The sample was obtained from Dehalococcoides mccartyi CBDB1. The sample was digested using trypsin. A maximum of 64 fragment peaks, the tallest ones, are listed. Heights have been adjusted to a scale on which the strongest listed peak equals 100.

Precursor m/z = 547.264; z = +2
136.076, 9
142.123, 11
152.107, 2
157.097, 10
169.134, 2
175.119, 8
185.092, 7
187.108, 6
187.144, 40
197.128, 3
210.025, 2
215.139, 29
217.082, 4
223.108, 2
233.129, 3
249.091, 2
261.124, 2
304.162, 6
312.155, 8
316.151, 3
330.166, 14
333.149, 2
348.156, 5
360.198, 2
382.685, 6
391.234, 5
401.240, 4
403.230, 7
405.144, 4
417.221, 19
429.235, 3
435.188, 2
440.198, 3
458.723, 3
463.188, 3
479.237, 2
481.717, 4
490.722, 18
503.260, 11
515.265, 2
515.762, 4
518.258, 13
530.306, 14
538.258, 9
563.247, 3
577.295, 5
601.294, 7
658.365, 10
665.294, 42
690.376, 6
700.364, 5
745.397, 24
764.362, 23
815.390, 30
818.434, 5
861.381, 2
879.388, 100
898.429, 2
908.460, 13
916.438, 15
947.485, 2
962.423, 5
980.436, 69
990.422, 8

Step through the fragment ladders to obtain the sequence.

The uncharged mass of the precursor at m/z 547.264 (2+) is 1092.513 Da.

With water plus a proton (19.018) as the starting point, the y ladder from the C-terminus reads:
y1 175.119: +156.101 = R
y2 304.162: +129.043 = E
y3 403.230: +99.068 = V
y4 518.258: +115.028 = D
y5 665.294: +147.036 = M(+15.99)
y6 764.362: +99.068 = V
y7 879.388: +115.026 = D
y8 980.436: +101.048 = T
The whole peptide (MH+) lies 113.08 above the last y ion, matching L/I

The b series is read from the N-terminus and starts from a proton (1.007):
b2 215.139: +214.132 = a gap that could be L/I + T
b3 330.166: +115.027 = D
b4 429.235: +99.069 = V

The assignment is ITDVM(ox)DVER, and calculation gives its mass as 1092.512 Da. Note that the steps do not separate L from I.

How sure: 0.99
Interpreted peaks: [(879.388, "y7"), (980.436, "y8"), (665.294, "y5"), (187.144, "a2"), (815.390, "y7-CH4SO"), (215.139, "b2"), (764.362, "y6"), (490.722, "y8 2+"), (916.438, "y8-CH4SO"), (330.166, "b3"), (518.258, "y4"), (538.258, "p-H2O 2+"), (312.155, "b3-H2O"), (175.119, "y1"), (601.294, "y5-CH4SO"), (403.230, "y3"), (382.685, "y6 2+"), (304.162, "y2"), (700.364, "y6-CH4SO"), (962.423, "y8-H2O"), (401.240, "a4"), (217.082, "internal TD"), (481.717, "y8-H2O 2+"), (440.198, "y7 2+"), (316.151, "internal TDV"), (458.723, "y8-CH4SO 2+"), (429.235, "b4"), (197.128, "b2-H2O"), (463.188, "internal TDVM(ox)"), (515.265, "p-CH4SO 2+"), (333.149, "y5 2+"), (861.381, "y7-H2O")]
Probable second peptide in the scan: SPYSQIGANR/2 at m/z 546.78, with b2 185.092, b3 348.156, y3 360.198, y4 417.221, b4 435.188, y5 530.306, b5 563.247, y6 658.365, y7 745.397, y8 908.460